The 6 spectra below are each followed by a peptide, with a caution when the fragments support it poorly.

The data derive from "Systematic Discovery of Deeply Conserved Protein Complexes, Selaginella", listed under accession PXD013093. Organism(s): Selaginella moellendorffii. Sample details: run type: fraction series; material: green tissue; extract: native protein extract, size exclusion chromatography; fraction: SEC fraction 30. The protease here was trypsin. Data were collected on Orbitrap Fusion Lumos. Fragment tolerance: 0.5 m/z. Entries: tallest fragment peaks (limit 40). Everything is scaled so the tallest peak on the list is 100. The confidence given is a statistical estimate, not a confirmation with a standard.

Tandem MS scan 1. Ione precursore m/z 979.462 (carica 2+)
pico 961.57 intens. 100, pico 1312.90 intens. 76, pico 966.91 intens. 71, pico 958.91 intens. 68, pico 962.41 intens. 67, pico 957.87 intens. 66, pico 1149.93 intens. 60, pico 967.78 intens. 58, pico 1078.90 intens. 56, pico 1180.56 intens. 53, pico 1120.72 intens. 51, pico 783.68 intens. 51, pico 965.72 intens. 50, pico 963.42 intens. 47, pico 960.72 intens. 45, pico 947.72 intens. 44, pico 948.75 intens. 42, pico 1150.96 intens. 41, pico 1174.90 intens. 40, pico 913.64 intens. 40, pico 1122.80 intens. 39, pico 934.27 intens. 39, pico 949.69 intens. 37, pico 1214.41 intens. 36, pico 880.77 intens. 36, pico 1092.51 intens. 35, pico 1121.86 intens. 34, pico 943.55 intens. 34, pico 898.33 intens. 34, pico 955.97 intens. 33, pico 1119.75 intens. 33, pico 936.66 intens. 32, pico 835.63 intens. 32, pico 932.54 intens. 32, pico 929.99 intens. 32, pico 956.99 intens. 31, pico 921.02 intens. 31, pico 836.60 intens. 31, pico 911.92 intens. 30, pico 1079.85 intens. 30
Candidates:
1) TSNEDVYAVGDIATFPMK (prob. 55%)
2) NC(+57.02)KEFSM(+15.99)LPQGFENLK (prob. 10%)
The evidence is split between these peptides.
Peak labels under the best match:
- y10, 1078.90
- y11, 1149.93
- y12, 1312.90
- b8, 880.77
- y10 M+1, 1079.85
- y11 M+1, 1150.96

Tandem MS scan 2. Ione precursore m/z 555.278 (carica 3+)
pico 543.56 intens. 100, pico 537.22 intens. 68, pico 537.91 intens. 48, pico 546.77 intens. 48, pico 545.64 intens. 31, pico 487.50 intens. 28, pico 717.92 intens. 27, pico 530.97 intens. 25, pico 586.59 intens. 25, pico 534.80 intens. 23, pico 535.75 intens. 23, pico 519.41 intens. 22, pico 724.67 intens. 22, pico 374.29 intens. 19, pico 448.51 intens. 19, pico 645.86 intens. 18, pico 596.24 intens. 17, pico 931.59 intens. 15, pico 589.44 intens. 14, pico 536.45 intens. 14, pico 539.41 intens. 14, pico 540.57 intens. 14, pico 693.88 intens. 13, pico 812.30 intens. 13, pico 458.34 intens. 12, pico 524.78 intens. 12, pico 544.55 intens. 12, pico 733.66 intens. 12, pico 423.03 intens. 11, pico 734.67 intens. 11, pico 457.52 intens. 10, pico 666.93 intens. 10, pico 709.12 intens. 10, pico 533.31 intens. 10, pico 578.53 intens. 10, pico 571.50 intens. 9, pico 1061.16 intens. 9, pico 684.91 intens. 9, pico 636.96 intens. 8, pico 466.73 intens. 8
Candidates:
1) DDTTYFTSFVLINK (prob. 90%)
Elemental formula: C77H114N16O25
Monoisotopic mass: 1662.8141 Da
Explained intensity: 26%
Backbone bonds with an ion: 7 of 13
Peak labels:
- y3, 374.29
- y4, 487.50
- y5, 586.59
- y6, 733.66
- y11++, 666.93
- b5, 596.24
- b7++, 423.03
- b8, 931.59
- b10++, 589.44
- b11++, 645.86
- b8-H2O++, 457.52
- b9-H2O++, 530.97
- b11-H2O++, 636.96

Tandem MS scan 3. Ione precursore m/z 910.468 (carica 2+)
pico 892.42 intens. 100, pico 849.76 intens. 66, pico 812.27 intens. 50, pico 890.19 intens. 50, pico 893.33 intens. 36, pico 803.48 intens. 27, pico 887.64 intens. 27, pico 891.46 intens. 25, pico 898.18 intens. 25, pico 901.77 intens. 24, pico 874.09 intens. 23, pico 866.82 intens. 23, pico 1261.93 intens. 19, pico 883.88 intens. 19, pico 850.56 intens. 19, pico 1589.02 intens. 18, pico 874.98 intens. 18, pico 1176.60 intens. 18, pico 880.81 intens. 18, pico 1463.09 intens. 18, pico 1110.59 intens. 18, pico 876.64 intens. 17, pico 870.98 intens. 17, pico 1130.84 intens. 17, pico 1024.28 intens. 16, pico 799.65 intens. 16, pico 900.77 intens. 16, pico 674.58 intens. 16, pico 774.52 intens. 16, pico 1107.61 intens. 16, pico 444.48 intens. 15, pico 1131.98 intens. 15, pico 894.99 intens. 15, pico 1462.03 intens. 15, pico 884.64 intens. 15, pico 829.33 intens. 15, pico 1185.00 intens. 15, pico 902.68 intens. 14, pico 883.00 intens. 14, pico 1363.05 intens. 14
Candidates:
1) VTDAATMEVVEMVLVGR (prob. 99%)
Elemental formula: C77H134N20O26S2
Monoisotopic mass: 1818.9220 Da
Explained intensity: 16%
Backbone bonds with an ion: 7 of 16
Peak labels:
- y4, 444.48
- y6, 674.58
- y7, 803.48
- y10, 1130.84
- y11, 1261.93
- y12, 1363.05
- b15, 1589.02
- precursor-H2O++, 901.77

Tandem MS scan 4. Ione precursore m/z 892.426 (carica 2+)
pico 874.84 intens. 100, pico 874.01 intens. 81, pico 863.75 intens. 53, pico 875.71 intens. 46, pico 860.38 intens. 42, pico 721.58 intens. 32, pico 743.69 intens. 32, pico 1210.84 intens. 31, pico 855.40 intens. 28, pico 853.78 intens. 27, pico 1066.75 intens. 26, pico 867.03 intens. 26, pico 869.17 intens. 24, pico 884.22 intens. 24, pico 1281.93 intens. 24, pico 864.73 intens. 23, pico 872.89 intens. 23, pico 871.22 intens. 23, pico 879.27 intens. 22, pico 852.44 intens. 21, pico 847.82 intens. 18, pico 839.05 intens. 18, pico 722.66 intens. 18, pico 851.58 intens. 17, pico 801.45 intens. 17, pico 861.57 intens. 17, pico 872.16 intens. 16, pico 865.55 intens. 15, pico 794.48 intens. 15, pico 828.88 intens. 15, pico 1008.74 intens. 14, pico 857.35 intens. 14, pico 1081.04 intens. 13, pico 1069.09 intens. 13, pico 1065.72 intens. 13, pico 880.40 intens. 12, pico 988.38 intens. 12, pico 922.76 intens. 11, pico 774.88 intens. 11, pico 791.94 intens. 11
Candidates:
1) AMATGAAGSSYQGTVFHK (prob. 60%)
Peak labels:
- y9, 1066.75
- y11, 1210.84
- y12, 1281.93
- y17++, 857.35

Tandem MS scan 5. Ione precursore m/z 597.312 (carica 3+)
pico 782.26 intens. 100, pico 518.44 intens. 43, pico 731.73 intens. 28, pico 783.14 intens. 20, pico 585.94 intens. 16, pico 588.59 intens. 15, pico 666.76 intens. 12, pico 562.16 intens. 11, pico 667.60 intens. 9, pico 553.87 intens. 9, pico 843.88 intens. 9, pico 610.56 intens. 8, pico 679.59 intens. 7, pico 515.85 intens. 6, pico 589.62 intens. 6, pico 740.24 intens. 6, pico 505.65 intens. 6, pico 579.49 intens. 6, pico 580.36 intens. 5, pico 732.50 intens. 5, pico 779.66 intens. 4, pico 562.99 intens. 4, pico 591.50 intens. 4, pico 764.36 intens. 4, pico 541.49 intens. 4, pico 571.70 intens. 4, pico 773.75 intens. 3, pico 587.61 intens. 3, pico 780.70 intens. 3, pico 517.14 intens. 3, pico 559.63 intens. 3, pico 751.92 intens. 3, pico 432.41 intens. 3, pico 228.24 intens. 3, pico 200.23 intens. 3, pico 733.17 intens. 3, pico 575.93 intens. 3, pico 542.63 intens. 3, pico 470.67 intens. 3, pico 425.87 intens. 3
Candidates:
1) NLTEILPEEEKAEFK (prob. 90%)
Elemental formula: C80H128N18O28
Monoisotopic mass: 1788.9145 Da
Explained intensity: 41%
Backbone bonds with an ion: 5 of 14
Peak labels:
- y9++, 553.87
- y10++, 610.56
- y11++, 666.76
- y12++, 731.73
- y13++, 782.26
- b2, 228.24
- a2, 200.23

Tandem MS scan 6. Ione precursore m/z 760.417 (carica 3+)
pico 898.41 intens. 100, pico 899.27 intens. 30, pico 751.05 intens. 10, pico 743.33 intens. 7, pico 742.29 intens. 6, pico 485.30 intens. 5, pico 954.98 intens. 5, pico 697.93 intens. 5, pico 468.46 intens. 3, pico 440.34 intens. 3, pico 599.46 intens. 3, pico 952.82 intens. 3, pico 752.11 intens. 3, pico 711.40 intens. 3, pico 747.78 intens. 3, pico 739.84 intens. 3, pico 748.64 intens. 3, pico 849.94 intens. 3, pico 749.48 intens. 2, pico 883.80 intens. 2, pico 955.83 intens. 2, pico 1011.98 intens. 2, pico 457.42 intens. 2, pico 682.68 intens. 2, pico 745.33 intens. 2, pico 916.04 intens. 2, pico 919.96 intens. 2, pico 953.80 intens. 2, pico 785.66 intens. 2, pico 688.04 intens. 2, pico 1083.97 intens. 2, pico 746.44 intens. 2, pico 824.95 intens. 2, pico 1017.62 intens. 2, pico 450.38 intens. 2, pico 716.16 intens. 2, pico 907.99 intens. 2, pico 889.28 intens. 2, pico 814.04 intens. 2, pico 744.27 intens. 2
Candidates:
1) LGSNLPSVDQAVSLIAHSTTIR (prob. 90%)
Elemental formula: C98H167N29O33
Monoisotopic mass: 2278.2281 Da
Explained intensity: 48%
Backbone bonds with an ion: 4 of 21
Peak labels:
- y16++, 849.94
- y17++, 898.41
- y18++, 954.98
- b9, 883.80
- b5-NH3, 468.46